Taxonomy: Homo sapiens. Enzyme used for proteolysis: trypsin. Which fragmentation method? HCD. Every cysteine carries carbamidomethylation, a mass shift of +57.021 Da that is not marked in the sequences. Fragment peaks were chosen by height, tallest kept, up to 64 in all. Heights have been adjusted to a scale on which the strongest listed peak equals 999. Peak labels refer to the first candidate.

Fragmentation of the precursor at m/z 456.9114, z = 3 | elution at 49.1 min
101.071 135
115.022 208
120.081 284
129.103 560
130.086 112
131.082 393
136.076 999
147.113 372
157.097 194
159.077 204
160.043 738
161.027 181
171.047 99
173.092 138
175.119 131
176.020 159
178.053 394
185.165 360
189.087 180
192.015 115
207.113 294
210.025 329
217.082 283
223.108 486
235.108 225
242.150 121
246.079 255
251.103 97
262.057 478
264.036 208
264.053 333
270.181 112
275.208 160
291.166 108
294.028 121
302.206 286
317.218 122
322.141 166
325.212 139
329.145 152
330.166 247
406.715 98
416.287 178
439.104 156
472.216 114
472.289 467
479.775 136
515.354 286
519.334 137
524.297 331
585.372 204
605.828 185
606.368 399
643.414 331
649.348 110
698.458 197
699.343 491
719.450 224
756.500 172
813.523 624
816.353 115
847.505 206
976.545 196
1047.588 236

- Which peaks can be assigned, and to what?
  147.11 y1+, 275.21 y2+, 519.33 y4+, 606.37 y5+, 719.45 y6+, 847.51 y7+, 976.55 y8+, 1047.59 y9+, 524.30 y9++, 605.83 y10++, 649.35 y11++, 159.08 b2+, 322.14 b3+, 129.10 y1-H2O+, 130.09 y1-NH3+, 479.78 y8-H2O++, 131.08 a2+, 329.15 int(AEQ), 101.07 imm. Q, 136.08 imm. Y

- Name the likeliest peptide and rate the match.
  ASYAEQLSMLKK, 99%
Probably co-isolated: VGLQVVAVK/2 at m/z 456.80, with 157.10 b2+, 270.18 b3+, 317.22 y3+, 416.29 y4+, 515.35 y5+, 643.41 y6+, 756.50 y7+, 813.52 y8+